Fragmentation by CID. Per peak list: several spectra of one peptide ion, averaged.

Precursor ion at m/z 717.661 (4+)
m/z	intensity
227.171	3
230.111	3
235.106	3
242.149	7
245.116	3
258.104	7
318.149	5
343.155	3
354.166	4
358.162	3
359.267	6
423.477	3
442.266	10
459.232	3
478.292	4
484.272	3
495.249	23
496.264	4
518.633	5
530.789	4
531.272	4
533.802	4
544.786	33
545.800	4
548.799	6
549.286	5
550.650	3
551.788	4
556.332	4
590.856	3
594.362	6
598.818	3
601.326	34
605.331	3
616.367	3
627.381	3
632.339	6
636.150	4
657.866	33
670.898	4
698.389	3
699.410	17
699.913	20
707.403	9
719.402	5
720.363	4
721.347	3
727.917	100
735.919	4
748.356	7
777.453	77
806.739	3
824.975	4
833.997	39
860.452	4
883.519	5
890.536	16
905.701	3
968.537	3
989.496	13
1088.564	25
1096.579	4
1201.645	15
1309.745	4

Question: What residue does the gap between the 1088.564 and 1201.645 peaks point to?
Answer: It works out to 113.081, which fits leucine or isoleucine (L/I) (residue mass 113.084).

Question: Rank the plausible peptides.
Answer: LQFKDIDEVILVGGSTRIPAVQELVK 99%

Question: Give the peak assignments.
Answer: 727.92 (y14²⁺), 777.45 (y15²⁺), 834.00 (y16²⁺), 601.33 (b10²⁺), 544.79 (b9²⁺), 657.87 (b11²⁺), 1088.56 (b9), 495.25 (b8²⁺), 699.91 (y13²⁺ iso1), 699.41 (y13²⁺), 890.54 (y17²⁺), 1201.65 (b10), 989.50 (b8), 442.27 (y8²⁺), 707.40 (b12²⁺), 258.10 (int QE), 242.15 (b2), 632.34 (b5), 359.27 (y3), 719.40 (y14-NH3²⁺), 883.52 (y8), 518.63 (y15³⁺), 860.45 (b7), 556.33 (y16³⁺), 670.90 (y12²⁺), 735.92 (b13²⁺), 230.11 (int QE-CO), 358.16 (int IDE), 616.37 (y5), 227.17 (int IL), 627.38 (y11²⁺)